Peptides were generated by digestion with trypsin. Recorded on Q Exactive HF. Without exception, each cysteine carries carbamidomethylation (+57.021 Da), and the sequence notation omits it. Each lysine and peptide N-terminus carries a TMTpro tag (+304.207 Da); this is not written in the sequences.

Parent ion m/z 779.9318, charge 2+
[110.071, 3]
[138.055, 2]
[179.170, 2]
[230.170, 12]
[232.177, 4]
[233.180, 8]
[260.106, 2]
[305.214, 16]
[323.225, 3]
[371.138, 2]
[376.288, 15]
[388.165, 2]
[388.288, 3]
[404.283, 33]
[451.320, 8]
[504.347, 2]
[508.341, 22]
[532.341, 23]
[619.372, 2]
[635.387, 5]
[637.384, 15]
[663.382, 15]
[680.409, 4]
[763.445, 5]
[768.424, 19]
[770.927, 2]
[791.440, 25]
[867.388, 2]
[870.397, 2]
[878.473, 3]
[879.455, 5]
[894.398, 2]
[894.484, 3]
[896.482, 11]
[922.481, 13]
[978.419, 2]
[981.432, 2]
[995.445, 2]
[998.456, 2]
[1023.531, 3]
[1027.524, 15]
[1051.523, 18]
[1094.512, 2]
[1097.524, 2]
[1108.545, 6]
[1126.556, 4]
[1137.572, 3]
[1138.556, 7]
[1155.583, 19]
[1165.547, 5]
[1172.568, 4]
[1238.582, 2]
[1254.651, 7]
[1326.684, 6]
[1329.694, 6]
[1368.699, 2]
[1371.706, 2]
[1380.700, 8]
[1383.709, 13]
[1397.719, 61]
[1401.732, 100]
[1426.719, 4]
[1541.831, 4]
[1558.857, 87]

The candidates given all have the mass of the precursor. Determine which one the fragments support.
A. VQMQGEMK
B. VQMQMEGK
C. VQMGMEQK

B, i.e. VQMQMEGK. The matched b and y ions number 10 for A, 14 for B and 8 for C.

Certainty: firm, 99%
Annotated peaks: 451.320 y1, 508.341 y2, 637.384 y3, 768.424 y4, 896.482 y5, 1027.524 y6, 1155.583 y7, 404.283 b1, 532.341 b2, 663.382 b3, 791.440 b4, 922.481 b5, 1051.523 b6, 1108.545 b7, 619.372 y3-H2O, 878.473 y5-H2O, 879.455 y5-NH3, 1137.572 y7-H2O, 1138.556 y7-NH3, 376.288 a1, 504.347 a2, 635.387 a3, 763.445 a4, 894.484 a5, 1023.531 a6, 770.927 precursor-H2O++, 1558.857 precursor, 260.106 int QM, 388.165 int QMQ, 305.214 intact tag